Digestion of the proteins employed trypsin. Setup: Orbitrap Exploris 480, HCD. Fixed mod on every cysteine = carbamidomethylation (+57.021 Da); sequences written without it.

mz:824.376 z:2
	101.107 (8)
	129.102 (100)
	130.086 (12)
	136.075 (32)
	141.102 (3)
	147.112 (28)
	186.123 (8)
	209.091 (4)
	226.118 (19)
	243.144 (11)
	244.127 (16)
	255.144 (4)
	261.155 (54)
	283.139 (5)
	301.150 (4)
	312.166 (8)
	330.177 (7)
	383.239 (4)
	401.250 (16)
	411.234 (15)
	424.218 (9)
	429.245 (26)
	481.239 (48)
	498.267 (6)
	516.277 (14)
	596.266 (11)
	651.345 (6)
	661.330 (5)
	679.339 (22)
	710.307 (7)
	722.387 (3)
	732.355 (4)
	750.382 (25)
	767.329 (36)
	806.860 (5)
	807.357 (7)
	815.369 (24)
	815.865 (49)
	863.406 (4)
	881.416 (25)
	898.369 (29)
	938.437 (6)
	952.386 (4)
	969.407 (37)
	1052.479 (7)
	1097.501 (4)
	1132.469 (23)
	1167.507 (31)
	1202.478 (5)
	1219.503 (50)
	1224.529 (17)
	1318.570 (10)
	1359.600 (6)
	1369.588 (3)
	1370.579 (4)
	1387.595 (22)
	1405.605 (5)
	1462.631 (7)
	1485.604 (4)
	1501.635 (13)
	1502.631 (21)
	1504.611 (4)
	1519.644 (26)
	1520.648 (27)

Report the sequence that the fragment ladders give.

Precursor: m/z 824.376; charge: 2+; neutral mass: 1646.737 Da.

The y series goes from the C-terminus, and its starting value is water plus a proton (19.018):
y1 147.112: +128.094 = K
y2 261.155: +114.043 = N
y3 424.218: +163.063 = Y
y4 481.239: +57.021 = G
y5 596.266: +115.027 = D
y6 710.307: +114.041 = N
y7 767.329: +57.022 = G
y8 898.369: +131.040 = M
y9 969.407: +71.038 = A
y10 1132.469: +163.062 = Y
y11 1219.503: +87.034 = S
y12 1318.570: +99.067 = V
y13 1405.605: +87.035 = S
y14 1462.631: +57.026 = G
y15 1519.644: +57.013 = G
Gap between the last y ion and the whole peptide (MH+): 128.10 = K

Here is the b series, read from the N-terminus and starting from a proton (1.007):
b2 186.123: +185.116 = perhaps G + K (order unknown)
b3 243.144: +57.021 = G
b4 330.177: +87.033 = S
b5 429.245: +99.068 = V
b6 516.277: +87.032 = S
b7 679.339: +163.062 = Y
b8 750.382: +71.043 = A
b9 881.416: +131.034 = M
b10 938.437: +57.021 = G
b11 1052.479: +114.042 = N
b12 1167.507: +115.028 = D
b13 1224.529: +57.022 = G
b14 1387.595: +163.066 = Y
b15 1501.635: +114.040 = N
Going from the last b ion to the whole peptide (MH+ minus water): 128.10 = K

The spectrum matches KGGSVSYAMGNDGYNK, whose calculated mass is 1646.736 Da.

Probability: 0.99
Fragment matches: a1 (101.107), y1-H2O (129.102), y1-NH3 (130.086), imm Y (136.075), y1 (147.112), b2 (186.123), b3-NH3 (226.118), b3 (243.144), y2-NH3 (244.127), y2 (261.155), GGSV internal (301.150), b4-H2O (312.166), b4 (330.177), a5 (401.250), b5-H2O (411.234), y3 (424.218), b5 (429.245), y4 (481.239), b6-H2O (498.267), b6 (516.277), y5 (596.266), a7 (651.345), b7-H2O (661.330), b7 (679.339), y6 (710.307), b8 (750.382), y7 (767.329), prec-H2O++ (815.369), prec-NH3++ (815.865), b9-H2O (863.406), b9 (881.416), y8 (898.369), b10 (938.437), y9-NH3 (952.386), y9 (969.407), b11 (1052.479), y10 (1132.469), b12 (1167.507), y11-NH3 (1202.478), y11 (1219.503), b13 (1224.529), y12 (1318.570), a14 (1359.600), b14-H2O (1369.588), b14-H2O isotope (1370.579), b14 (1387.595), y13 (1405.605), y14 (1462.631), b15 (1501.635), y15-NH3 (1502.631), y15 (1519.644), y15 isotope (1520.648)